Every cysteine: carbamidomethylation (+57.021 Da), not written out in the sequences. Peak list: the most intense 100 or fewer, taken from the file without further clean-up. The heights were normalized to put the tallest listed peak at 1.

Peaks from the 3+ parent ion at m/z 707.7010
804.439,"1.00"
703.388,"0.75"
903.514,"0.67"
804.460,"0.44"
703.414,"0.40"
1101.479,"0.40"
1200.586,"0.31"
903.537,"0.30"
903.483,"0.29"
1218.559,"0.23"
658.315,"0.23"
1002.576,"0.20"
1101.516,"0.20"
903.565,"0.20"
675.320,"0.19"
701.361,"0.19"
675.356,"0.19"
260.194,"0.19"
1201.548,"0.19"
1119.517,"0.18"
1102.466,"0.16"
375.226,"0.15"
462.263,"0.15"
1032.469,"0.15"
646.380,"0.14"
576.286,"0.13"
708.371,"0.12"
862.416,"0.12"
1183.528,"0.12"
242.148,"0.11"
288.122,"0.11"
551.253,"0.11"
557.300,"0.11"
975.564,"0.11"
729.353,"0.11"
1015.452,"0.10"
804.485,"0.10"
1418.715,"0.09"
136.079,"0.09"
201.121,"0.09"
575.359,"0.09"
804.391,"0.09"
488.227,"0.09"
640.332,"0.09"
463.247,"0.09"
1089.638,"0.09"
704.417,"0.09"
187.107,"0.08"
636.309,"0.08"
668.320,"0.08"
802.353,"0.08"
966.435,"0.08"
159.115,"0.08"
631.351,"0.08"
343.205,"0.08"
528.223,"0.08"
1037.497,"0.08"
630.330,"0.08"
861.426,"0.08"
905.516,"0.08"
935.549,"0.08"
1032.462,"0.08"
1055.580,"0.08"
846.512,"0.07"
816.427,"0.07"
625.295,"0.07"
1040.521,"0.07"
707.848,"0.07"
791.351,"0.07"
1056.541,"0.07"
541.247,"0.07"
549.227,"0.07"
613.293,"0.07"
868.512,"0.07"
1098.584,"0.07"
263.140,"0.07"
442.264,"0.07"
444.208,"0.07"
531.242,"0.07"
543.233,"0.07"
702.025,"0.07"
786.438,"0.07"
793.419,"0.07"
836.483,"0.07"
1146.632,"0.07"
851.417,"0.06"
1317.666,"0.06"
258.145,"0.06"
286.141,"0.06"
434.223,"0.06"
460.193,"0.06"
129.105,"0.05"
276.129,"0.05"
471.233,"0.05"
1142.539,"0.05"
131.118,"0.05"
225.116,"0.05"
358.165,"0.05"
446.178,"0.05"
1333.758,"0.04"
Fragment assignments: {"260.194": "y2 +LK", "375.226": "y3 +D", "462.263": "y4 +S", "646.380": "y6 +AL", "703.388": "y7 +G", "804.439": "y8 +T", "903.514": "y9 +V", "1002.576": "y10 +V", "1089.638": "y11 +S", "1146.632": "y12 +G", "242.148": "b2 +LQ", "576.286": "b5 +GYN", "675.356": "b6 +V", "861.426": "b8 +DA", "1032.469": "b10 +NG", "1119.517": "b11 +S", "1218.559": "b12 +V", "1317.666": "b13 +V", "1418.715": "b14 +T", "343.205": "y7-18^2", "786.438": "y8-18", "658.315": "b6-17", "1015.452": "b10-17", "1101.479": "b11-18", "1102.466": "b11-17", "1200.586": "b12-18", "1201.548": "b12-17", "702.025": "precursor-17^3", "159.115": "internal SV-28", "187.107": "internal SV", "258.145": "internal VTG", "286.141": "internal VDA", "136.079": "Y immonium"}
Sequence: LQGYNVDANGSVVTGALSDLK 99%
Mods: none
Calculated mass: 2120.0750 Da
Intensity explained: 49%
Bonds covered: 14 of 20
Source protein: Flagellar hook protein FlgE (flgE, A0AAW4DSJ5)
Protein positions: 124-144
Protein's organism: Pseudomonas syringae
Measured neutral mass: 2120.081 Da
Residues whose order the peaks leave open: L1-Q2, G3-N5, D7-A8, A16-L17, L20-K21

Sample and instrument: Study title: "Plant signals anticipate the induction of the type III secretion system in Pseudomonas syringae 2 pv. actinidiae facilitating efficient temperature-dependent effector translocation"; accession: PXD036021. Derived from Pseudomonas syringae. The proteins were cleaved with trypsin. Acquisition was done on TripleTOF 5600.